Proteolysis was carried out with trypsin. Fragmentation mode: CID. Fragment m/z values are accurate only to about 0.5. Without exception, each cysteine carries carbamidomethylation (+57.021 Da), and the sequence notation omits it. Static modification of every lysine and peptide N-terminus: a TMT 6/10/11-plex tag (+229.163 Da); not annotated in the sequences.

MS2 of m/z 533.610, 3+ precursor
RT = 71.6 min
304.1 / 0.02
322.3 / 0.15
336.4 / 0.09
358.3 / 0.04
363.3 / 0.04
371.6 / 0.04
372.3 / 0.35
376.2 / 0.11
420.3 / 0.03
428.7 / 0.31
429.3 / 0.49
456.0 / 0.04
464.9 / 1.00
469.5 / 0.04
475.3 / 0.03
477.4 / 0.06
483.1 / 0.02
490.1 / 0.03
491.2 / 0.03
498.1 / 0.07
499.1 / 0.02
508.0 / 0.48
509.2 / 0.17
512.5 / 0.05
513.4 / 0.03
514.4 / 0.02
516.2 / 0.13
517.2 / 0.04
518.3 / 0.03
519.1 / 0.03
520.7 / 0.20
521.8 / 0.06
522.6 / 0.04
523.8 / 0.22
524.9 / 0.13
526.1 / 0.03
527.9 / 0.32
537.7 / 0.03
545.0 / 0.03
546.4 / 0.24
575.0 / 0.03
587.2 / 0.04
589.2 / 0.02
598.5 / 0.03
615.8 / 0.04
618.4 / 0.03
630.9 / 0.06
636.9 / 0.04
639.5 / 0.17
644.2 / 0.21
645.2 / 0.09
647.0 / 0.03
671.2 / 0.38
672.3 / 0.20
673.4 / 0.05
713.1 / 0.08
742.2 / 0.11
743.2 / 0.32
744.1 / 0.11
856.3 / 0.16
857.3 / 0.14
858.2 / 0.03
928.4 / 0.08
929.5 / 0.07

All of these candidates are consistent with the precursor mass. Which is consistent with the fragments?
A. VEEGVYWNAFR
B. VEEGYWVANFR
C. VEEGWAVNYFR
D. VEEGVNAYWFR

D - VEEGVNAYWFR. Matched ions (b and y): 6 for A, 4 for B, 3 for C and 13 for D.

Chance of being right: 0.99
Fragment ions: 371.6 (y5(2+)), 372.3 (b5(2+)), 428.7 (y6(2+)), 429.3 (b6(2+)), 464.9 (b7(2+)), 490.1 (y3-18), 508.0 (y3), 509.2 (y3+i), 546.4 (b8(2+)), 587.2 (b3), 639.5 (b9(2+)), 644.2 (b4), 645.2 (b4+i), 671.2 (y4), 672.3 (y4+i), 742.2 (y5), 743.2 (b5), 744.1 (b5+i), 856.3 (y6), 928.4 (b7)